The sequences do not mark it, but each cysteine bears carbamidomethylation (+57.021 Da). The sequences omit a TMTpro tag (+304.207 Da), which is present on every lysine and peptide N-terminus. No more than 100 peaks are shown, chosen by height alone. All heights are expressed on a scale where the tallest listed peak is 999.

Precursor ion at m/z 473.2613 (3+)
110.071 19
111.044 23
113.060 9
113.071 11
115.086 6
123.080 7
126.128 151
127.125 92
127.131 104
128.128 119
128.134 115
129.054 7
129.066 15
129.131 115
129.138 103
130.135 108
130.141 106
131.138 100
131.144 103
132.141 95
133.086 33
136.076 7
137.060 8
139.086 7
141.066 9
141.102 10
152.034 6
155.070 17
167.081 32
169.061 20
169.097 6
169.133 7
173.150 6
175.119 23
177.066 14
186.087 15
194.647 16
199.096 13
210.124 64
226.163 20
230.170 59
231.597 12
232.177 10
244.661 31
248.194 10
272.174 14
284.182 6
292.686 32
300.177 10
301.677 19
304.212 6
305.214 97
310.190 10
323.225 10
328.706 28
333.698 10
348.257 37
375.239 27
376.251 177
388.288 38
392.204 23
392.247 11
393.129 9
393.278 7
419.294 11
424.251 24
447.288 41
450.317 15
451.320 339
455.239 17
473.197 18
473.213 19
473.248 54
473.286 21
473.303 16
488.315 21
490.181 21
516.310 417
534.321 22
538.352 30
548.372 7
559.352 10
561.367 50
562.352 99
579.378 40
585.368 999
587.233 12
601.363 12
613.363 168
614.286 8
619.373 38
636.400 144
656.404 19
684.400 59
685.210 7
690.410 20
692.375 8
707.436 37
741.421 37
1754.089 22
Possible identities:
#1 AAS[Phospho]PAGQK: 99%
PTMs: phosphorylation on S3 | Chemical formula: C46[13C]14H103N12[15N]4O20P | Mass error: -0.2 ppm | Intensity explained: 60% | Backbone bonds with an ion: 7 of 7 | Measured neutral mass: 1416.762 Da | Order not fixed by the main ion series: none
Fragment matches: reporter = 126.128 | reporter = 127.125 | reporter = 127.131 | reporter = 128.128 | reporter = 128.134 | int. AG = 129.066 | reporter = 129.131 | reporter = 129.138 | reporter = 130.135 | reporter = 130.141 | reporter = 131.138 | reporter = 131.144 | reporter = 132.141 | int. PA-CO = 141.102 | int. PA = 169.097 | int. GQ = 186.087 | y1++ = 226.163 | whole tag = 305.214 | y3-NH3++ = 310.190 | a1 = 348.257 | b1 = 376.251 | a2 = 419.294 | b2 = 447.288 | y1 = 451.320 | b3-H3PO4 = 516.310 | y2-H2O = 561.367 | y2-NH3 = 562.352 | y2 = 579.378 | b4-H3PO4 = 613.363 | b3 = 614.286 | y3-NH3 = 619.373 | y3 = 636.400 | b5-H3PO4 = 684.400 | y4-NH3 = 690.410 | y4 = 707.436 | b6-H3PO4 = 741.421

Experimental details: The material is from Mus musculus. Recorded for this sample: material: chondrocytes; extract: phosphopeptide enriched (Fe-NTA); fraction: 09. Proteins were subjected to digestion with trypsin. Data acquired on Orbitrap Fusion Lumos.